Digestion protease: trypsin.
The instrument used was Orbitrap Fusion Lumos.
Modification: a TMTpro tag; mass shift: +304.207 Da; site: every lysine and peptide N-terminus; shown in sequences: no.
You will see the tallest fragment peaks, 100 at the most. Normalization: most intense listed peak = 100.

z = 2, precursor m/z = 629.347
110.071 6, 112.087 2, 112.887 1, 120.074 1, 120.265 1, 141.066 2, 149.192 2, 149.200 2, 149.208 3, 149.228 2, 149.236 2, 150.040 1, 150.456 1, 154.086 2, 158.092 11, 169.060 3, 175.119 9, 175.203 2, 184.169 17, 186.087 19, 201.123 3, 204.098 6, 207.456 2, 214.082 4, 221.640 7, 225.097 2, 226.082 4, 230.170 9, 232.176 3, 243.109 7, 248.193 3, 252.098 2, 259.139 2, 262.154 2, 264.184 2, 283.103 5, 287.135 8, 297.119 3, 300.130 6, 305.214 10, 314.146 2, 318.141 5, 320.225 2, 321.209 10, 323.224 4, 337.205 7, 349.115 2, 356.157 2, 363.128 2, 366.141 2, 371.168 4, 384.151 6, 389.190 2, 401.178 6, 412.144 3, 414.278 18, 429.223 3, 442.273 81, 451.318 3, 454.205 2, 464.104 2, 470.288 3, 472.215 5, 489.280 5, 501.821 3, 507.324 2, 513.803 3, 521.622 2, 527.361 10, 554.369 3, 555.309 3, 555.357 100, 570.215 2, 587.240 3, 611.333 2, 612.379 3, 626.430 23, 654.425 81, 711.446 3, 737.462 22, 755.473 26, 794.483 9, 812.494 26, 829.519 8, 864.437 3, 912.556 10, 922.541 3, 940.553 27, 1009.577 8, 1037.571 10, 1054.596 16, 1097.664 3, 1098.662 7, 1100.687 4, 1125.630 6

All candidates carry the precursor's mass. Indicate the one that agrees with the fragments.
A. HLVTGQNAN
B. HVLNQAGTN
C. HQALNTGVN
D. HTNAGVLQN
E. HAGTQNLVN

Candidate A. The number of matched b and y ions is 10 for A, 3 for B, 2 for C, 2 for D and 2 for E.

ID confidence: 99%
Peak identities:
y2	204.098
y3	318.141
b1	442.273
b2	555.357
b3	654.425
b4	755.473
b5	812.494
b6	940.553
b7	1054.596
b8	1125.630
y2-H2O	186.087
y3-H2O	300.130
y6-NH3	587.240
b4-H2O	737.462
b5-H2O	794.483
b6-H2O	922.541
b7-NH3	1037.571
a1	414.278
a2	527.361
a3	626.430
a6	912.556
internal-VT	201.123
internal-QN	243.109
internal-TGQ	287.135
internal-QNA	314.146
internal-GQNA	371.168
internal-TGQN	401.178
H immonium	110.071
whole tag	305.214